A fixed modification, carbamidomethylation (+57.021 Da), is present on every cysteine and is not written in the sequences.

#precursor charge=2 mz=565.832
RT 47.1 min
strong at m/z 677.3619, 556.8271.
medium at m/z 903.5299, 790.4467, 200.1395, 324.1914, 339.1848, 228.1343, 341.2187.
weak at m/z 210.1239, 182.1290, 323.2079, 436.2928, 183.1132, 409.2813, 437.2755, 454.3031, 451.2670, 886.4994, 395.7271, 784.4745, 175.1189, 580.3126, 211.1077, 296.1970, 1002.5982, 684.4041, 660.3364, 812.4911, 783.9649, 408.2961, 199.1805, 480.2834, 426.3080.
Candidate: QVLLPEYLR [0.99]
Modified residues: none | Explained intensity: 93% | Backbone bonds with an ion: 7 of 8 | Source protein: BMP/retinoic acid-inducible neural-specific protein 2 (BRINP2, Q9C0B6) | Residues: 261-269 | Taxon: Homo sapiens | Precursor neutral mass: 1129.649 Da | Stretches of unproven order: Y7-L8
Matched peaks:
  175.12 y1
  200.14 a2
  210.12 b2-H2O
  211.11 b2-NH3
  228.13 b2
  323.21 b3-H2O
  324.19 b3-NH3
  339.18 y5²⁺
  341.22 b3
  395.73 y6²⁺
  426.31 a4
  436.29 b4-H2O
  437.28 b4-NH3
  451.27 y3
  454.30 b4
  556.83 parent-H2O²⁺
  580.31 y4
  660.34 y5-NH3
  677.36 y5
  790.45 y6
  886.50 y7-NH3
  903.53 y7
  1002.60 y8

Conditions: The sample was sourced from Homo sapiens. Fragmentation was carried out by HCD.